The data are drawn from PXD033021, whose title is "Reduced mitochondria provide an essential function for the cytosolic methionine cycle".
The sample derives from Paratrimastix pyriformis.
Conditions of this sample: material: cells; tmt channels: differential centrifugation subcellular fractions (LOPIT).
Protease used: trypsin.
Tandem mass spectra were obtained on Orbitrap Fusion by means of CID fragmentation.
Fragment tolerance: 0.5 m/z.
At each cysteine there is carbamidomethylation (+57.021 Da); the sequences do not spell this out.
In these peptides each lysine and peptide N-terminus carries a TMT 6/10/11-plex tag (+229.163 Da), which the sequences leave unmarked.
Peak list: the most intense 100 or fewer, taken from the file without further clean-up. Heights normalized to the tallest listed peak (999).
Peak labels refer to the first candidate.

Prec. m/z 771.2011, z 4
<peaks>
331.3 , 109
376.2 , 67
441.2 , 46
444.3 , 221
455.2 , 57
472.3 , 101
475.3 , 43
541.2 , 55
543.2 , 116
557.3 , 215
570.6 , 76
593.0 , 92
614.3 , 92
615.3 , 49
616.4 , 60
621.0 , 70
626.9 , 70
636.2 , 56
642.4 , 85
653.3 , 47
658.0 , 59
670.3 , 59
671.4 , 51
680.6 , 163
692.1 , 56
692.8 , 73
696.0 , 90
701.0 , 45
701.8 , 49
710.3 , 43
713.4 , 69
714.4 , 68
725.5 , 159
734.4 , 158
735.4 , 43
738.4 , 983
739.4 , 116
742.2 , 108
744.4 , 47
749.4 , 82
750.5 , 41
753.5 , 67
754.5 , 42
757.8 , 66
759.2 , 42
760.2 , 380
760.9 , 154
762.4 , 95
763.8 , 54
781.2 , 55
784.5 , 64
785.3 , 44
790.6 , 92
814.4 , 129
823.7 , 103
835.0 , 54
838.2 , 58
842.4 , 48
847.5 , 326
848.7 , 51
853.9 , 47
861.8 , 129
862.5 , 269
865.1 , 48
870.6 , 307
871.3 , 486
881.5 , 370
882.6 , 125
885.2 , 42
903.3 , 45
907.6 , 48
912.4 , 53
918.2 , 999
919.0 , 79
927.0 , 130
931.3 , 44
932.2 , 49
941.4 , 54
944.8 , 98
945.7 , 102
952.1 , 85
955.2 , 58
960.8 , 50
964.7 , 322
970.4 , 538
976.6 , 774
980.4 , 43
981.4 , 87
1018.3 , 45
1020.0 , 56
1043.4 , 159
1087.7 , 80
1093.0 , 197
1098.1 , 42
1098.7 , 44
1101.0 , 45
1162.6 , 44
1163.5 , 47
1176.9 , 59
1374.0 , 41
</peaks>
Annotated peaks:
y4	472.3
y5	543.2
y6	614.3
y8	784.5
y9	881.5
y17(2+)	861.8
y21(3+)	738.4
y23(3+)	814.4
y26(3+)	918.2
b1	331.3
b3	541.2
b4	642.4
b6	870.6
b7	941.4
b10(2+)	680.6
b18(3+)	734.4
b20(3+)	790.6
b21(3+)	823.7
b22(3+)	847.5
b23(3+)	871.3
b25(3+)	927.0
y6+i	615.3
y9+i	882.6
Candidate: TPLTVEAYVRPPRPVPVVPAVAAPAQ[Deamidated]R
Probability: 0.95
Lower-ranked matches: none
PTMs: deamidation on Q26; Theoretical neutral mass: 3080.7702 Da; Explained intensity: 42%; Cleavages seen: 13 of 26; Protein: Ribosome production factor 1 (PAPYR_6219, A0ABQ8UI52); Residues: 604-630